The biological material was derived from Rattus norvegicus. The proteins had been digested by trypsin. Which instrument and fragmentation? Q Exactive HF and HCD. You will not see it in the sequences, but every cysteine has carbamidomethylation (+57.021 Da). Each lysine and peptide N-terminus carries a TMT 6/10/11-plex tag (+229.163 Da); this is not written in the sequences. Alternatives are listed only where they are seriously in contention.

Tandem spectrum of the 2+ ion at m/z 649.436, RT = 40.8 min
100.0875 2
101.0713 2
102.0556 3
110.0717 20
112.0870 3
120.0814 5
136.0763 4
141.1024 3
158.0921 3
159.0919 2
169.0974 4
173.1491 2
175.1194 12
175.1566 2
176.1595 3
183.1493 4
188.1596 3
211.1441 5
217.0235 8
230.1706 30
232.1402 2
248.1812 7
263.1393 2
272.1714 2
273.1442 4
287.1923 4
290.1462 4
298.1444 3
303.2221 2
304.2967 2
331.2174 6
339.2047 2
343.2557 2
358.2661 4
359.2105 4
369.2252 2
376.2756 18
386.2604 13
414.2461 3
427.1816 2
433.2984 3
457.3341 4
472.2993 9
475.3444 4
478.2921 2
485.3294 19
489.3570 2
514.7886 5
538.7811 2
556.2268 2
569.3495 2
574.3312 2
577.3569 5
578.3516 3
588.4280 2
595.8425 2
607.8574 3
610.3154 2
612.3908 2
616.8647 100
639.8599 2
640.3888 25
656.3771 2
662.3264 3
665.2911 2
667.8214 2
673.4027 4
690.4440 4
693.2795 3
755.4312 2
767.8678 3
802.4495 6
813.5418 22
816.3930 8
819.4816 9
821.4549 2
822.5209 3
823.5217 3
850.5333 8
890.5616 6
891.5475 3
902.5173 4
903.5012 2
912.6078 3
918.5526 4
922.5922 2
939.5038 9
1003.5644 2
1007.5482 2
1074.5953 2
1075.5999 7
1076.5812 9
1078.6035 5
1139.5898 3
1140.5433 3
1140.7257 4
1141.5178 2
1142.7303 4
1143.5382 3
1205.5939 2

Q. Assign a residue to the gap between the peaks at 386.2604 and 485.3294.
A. Gap 99.0690: valine (V), residue mass 99.0684.

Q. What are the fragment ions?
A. 376.2756 -> y1 +K | 475.3444 -> y2 +V | 588.4280 -> y3 +L | 813.5418 -> y5 +PQ | 912.6078 -> y6 +V | 287.1923 -> b1 +G | 386.2604 -> b2 +V | 485.3294 -> b3 +V | 823.5217 -> b6 +PQL | 922.5922 -> b7 +V | 358.2661 -> a2 | 457.3341 -> a3 | 101.0713 -> immonium Q | 230.1706 -> whole tag

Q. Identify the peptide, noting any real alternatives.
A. GVVPQLVK
Confidence: firm
Looks chimeric with: TFVLEVM[+15.9949]GR/2 at m/z 648.86, with 175.1194 -> y1 | 232.1402 -> y2 | 577.3569 -> b3 | 690.4440 -> b4 | 819.4816 -> b5 | 918.5526 -> b6